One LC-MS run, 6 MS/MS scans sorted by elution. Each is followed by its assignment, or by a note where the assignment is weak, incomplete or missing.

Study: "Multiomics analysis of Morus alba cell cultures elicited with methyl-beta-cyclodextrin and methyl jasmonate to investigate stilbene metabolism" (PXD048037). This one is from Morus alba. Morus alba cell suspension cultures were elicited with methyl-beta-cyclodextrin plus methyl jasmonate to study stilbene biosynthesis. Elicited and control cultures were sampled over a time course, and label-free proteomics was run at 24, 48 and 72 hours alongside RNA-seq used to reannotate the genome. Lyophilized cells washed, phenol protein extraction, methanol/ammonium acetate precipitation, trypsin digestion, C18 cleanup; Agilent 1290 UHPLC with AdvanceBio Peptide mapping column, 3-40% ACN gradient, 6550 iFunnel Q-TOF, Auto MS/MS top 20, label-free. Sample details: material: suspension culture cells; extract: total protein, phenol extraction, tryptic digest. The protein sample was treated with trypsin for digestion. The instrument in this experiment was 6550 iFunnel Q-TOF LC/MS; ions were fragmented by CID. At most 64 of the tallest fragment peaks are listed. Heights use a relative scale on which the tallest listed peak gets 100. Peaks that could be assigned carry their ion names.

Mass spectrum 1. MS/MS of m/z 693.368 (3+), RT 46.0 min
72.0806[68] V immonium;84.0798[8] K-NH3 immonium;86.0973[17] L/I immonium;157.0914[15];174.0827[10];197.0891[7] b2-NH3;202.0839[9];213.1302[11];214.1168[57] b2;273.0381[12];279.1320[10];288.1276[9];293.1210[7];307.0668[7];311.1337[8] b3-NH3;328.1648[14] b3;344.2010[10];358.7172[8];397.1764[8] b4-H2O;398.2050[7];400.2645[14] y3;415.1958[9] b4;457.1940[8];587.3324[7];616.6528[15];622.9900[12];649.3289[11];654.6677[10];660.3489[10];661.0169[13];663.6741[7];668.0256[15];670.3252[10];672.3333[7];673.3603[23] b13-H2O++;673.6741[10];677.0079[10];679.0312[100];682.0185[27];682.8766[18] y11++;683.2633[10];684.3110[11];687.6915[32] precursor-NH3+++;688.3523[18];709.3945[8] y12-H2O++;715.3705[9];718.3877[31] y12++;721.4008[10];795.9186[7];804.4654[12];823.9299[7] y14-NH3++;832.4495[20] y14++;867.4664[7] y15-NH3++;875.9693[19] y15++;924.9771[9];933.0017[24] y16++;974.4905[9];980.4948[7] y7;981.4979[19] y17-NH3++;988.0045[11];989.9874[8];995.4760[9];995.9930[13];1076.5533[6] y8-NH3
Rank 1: VNNSGK[Carbamyl]ASALIQHEWRPK 0.40 or other 0.60

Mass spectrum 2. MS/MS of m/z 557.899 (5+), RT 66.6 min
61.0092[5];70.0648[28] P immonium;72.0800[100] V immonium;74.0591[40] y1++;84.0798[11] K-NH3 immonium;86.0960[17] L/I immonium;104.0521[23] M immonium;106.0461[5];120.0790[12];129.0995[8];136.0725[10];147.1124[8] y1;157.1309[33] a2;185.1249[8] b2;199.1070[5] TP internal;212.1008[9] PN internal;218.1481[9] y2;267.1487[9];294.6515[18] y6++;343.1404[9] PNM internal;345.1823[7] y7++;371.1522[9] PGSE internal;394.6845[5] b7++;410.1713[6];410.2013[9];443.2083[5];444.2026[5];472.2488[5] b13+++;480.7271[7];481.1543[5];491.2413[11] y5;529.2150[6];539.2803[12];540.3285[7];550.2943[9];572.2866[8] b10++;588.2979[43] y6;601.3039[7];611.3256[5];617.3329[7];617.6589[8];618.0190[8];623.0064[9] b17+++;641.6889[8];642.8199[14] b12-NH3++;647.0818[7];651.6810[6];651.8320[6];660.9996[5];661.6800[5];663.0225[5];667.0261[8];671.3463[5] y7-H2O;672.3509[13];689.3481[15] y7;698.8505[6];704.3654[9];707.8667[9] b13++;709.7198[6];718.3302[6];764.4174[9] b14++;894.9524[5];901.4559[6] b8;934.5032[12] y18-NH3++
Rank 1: ALN[Deamidated]DHHVLLEGTLLKPNMVTPGSEAK 0.80 or other 0.20

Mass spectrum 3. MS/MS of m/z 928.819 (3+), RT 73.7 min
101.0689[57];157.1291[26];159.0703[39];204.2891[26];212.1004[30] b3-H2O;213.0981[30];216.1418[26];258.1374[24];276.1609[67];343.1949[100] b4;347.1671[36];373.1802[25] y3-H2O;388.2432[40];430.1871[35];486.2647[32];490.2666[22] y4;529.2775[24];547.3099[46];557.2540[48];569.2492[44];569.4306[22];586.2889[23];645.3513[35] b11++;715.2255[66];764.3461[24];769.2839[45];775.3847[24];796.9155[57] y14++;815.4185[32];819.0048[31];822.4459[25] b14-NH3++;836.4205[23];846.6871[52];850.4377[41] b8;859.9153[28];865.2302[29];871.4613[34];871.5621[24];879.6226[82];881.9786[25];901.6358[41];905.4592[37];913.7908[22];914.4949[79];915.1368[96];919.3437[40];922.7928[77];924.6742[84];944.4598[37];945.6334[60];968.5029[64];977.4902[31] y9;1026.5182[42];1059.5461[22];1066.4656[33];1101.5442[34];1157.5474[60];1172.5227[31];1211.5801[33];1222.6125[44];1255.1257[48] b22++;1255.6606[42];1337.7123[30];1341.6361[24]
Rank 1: ASALIQHEWRPK[Carbamyl]SLFTISGEVDTR 0.25 or other 0.75

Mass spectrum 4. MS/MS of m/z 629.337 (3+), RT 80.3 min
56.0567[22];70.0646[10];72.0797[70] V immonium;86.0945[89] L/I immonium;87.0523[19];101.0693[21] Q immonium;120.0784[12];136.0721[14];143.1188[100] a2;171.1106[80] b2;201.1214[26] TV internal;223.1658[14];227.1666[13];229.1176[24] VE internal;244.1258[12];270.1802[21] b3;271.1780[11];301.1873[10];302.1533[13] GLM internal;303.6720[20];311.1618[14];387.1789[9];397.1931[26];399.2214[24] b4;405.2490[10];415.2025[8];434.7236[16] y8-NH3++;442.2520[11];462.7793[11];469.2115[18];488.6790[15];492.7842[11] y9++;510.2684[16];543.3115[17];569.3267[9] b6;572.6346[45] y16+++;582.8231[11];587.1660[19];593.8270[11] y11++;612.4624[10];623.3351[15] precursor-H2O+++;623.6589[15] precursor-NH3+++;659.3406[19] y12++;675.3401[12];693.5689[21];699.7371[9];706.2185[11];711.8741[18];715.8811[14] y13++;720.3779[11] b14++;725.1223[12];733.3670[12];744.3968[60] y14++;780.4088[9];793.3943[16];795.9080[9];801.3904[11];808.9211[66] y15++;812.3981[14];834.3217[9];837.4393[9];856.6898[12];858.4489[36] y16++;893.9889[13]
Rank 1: GIVEGLMTTVHSITATQK 0.99
Formula: C81H140N22O27S | Stretches of unproven order: G1-I2, V10-T14, A15-K18

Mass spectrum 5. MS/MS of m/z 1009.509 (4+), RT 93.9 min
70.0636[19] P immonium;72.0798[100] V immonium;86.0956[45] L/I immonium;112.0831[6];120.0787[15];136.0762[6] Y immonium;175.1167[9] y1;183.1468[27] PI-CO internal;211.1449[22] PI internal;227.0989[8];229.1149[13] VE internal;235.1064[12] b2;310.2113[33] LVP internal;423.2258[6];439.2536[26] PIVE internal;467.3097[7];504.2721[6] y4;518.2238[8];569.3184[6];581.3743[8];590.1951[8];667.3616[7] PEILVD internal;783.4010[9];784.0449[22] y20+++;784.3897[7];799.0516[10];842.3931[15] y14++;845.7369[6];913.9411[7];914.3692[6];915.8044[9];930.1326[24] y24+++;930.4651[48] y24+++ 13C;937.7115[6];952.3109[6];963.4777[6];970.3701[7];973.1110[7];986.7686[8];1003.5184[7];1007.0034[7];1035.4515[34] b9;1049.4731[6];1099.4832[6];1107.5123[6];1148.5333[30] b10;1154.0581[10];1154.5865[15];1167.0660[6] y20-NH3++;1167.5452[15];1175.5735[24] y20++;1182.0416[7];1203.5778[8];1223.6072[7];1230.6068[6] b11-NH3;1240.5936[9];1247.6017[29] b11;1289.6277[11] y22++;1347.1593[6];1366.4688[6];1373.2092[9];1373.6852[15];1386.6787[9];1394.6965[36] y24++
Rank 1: YAVIC[Carbamidomethyl]QENGLVPIVEPEILVDGPHDIEK[Carbamyl]C[Carbamidomethyl]AEVTER 0.30 or other 0.70

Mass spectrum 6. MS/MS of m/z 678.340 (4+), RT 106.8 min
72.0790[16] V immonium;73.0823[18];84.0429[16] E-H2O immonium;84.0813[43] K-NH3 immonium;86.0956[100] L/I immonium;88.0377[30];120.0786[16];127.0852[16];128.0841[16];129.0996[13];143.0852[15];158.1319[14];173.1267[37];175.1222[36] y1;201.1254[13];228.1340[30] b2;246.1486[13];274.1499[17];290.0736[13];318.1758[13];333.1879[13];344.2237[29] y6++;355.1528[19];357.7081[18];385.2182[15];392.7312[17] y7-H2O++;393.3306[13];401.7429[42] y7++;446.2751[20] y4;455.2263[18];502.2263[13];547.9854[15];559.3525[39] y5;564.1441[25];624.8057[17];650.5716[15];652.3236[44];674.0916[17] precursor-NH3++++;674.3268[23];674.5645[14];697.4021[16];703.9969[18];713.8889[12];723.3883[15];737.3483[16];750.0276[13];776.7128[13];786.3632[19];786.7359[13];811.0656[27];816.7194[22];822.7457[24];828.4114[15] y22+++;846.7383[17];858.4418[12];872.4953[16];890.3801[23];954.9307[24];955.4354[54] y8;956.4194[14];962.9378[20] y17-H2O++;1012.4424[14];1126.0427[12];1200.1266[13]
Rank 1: NLQDIIAILGMDELSEDDKLTVAR, carrying a calcium ion in place of two protons (+37.947 Da) at an undetermined site 0.30 or other 0.70